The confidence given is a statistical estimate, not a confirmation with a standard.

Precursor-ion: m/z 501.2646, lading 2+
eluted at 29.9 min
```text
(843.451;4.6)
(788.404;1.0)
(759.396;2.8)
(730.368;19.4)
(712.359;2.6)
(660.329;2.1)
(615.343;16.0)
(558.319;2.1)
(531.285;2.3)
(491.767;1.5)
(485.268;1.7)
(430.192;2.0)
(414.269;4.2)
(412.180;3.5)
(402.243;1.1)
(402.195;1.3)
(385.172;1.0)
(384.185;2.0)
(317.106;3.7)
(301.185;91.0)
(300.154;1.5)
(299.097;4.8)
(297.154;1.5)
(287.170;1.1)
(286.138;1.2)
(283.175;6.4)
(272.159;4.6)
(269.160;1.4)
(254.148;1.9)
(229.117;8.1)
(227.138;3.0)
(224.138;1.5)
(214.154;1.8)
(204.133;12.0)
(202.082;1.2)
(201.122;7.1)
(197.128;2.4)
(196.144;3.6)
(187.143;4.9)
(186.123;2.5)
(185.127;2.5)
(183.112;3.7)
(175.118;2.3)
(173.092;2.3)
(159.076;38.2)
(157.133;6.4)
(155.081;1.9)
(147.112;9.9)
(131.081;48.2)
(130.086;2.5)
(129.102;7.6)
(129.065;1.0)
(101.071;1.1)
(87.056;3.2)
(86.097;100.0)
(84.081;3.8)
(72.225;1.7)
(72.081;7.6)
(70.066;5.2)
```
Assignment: SALDGGSLPGK
Reliability: 99%
Mods: none | Precursor error: -4.3 ppm | Explained intensity: 86% | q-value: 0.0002 | From protein: DNA gyrase subunit B (gyrB, A0A0K2G792) | Protein positions: 404-414 | Organism: Nitrospira moscoviensis | Residues whose order the peaks leave open: S1-A2, G6-S7
Labelled peaks: 147.112 y1, 204.133 y2, 301.185 y3, 414.269 y4, 558.319 y6, 615.343 y7, 730.368 y8, 843.451 y9, 159.076 b2, 272.159 b3, 129.102 y1-H2O, 130.086 y1-NH3, 186.123 y2-H2O, 283.175 y3-H2O, 712.359 y8-H2O, 254.148 b3-H2O, 131.081 a2, 155.081 PG internal, 157.133 AL-CO internal, 183.112 SL-H2O internal, 185.127 AL internal, 201.122 SL internal, 202.082 GGS internal, 229.117 LD internal, 286.138 LDG internal, 300.154 ALD internal, 317.106 DGGS internal, 70.066 imm P, 84.081 imm K-NH3, 86.097 imm L/I

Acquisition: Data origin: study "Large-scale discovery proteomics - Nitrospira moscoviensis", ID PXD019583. The sample derives from Nitrospira moscoviensis. Experimental condition: run type: fraction series; strain: M-1; genome: NZ_CP011801.1; material: cells; medium: NOB mineral salts medium with nitrite; setting: membrane bioreactor, steady state; extract: soluble protein fraction, high pH reversed-phase fractionated; fraction: high pH fraction 2. Protease for the digest: trypsin. Instrument | Q Exactive.